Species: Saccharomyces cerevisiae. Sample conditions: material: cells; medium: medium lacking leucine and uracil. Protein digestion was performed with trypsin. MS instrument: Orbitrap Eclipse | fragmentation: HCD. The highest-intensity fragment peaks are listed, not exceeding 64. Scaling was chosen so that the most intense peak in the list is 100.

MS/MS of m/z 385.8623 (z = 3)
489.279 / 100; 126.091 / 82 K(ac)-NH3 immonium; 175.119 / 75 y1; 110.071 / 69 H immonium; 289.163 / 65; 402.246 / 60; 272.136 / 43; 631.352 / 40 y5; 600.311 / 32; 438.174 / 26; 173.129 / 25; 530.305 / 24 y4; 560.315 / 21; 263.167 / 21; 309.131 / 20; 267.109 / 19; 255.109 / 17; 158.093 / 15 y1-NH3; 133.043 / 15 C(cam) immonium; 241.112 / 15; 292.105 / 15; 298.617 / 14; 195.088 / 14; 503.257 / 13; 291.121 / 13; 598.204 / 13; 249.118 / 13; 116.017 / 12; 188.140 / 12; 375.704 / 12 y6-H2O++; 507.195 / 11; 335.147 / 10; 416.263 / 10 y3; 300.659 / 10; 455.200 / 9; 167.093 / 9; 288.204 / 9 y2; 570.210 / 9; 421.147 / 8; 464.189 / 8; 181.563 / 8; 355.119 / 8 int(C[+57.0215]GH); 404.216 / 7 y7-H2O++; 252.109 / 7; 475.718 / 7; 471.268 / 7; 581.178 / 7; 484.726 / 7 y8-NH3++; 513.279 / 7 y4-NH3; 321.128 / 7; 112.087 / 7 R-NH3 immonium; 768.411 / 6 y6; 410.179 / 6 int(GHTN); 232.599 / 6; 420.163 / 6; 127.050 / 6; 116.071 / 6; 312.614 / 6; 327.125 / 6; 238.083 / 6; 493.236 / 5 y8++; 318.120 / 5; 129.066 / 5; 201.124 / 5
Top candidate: K[+42.0106]C[+57.0215]GHTNQLR (0.99)
Theoretical neutral mass: 1154.5615 Da
Share of listed intensity explained: 35%
Bonds covered: 7 of 8
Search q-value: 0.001
Species: Saccharomyces cerevisiae
Measured neutral mass: 1154.565 Da
Order taken from the database: C2-G3